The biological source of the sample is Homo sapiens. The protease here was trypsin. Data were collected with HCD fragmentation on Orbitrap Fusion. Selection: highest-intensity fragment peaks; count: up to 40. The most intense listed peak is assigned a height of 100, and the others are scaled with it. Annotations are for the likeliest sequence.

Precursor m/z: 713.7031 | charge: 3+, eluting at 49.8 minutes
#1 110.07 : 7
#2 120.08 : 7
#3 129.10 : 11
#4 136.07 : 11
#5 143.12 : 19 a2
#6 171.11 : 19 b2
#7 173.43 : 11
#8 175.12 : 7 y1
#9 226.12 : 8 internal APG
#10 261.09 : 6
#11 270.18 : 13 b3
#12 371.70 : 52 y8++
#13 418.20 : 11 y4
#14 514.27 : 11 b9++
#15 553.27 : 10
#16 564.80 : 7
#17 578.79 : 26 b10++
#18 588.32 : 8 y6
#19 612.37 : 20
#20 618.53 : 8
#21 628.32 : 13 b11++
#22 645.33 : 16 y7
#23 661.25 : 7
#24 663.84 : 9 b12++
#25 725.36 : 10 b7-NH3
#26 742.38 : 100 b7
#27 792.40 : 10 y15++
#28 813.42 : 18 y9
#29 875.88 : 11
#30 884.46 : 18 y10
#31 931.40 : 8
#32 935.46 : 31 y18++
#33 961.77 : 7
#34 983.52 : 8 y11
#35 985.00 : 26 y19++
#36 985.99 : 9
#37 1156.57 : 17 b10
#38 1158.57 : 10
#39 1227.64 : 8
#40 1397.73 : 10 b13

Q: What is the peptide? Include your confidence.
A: AVVSQAWREEVAAPGAVGGER
Posterior probability: 0.99

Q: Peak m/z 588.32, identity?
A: m/z 588.32 is labelled y6, which refers to the last 6 residues (AVGGER), charge 1+.

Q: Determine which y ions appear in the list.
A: y1, y4, y6, y7, y8, y9, y10, y11, y15, y18 and y19.

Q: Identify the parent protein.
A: Protein FAM83H (FAM83H, Q6ZRV2), residues 763 to 783.

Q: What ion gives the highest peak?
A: Ion: b7. m/z: 742.38. Corresponds to the first 7 residues (AVVSQAW), charge 1+.